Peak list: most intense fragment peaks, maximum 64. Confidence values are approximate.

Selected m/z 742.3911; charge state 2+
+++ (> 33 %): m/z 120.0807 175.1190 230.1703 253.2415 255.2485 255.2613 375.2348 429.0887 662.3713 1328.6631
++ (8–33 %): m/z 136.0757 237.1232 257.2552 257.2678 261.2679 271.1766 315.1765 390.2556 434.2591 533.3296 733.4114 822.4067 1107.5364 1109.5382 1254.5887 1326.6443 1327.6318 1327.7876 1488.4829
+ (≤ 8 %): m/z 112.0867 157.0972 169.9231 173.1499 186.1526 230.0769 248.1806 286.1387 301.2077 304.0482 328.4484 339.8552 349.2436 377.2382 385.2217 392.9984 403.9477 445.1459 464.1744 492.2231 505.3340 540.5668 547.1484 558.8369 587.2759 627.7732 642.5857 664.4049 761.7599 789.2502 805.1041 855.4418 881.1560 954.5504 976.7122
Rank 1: (tmt)-FGVEAFNDSLR
Conf.: very high
PTMs: a TMT 6/10/11-plex tag on the N-terminus; Explained intensity: 37%; From protein: Retinol dehydrogenase 7-like (A0A3Q2CP54); Position in protein: 181-191; Observed mass: 1482.768 Da
Peak annotations: 230.1703 -> tag ion | 375.2348 -> y3+ | 662.3713 -> b4+ | 175.1190 -> y1+ | 120.0807 -> immonium F | 733.4114 -> b5+ | 434.2591 -> b2+ | 1107.5364 -> y10+ | 533.3296 -> b3+ | 271.1766 -> y2-NH3+ | 822.4067 -> y7+ | 1109.5382 -> b8+ | 349.2436 -> a1+ | 112.0867 -> immonium R-NH3 | 377.2382 -> b1+ | 505.3340 -> a3+ | 587.2759 -> y5-NH3+ | 286.1387 -> int GVE | 464.1744 -> int FNDS

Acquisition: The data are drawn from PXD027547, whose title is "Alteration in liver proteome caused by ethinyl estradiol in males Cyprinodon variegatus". Organism of origin: Cyprinodon variegatus. Sample details: run type: fraction series; material: liver; sex: male; TMT mix: 5 ethinyl estradiol 100 ng/L pools and 5 solvent control (DMSO) pools; time: 7 days exposure. Peptides were generated by digestion with trypsin. Instrument = LTQ Orbitrap Elite.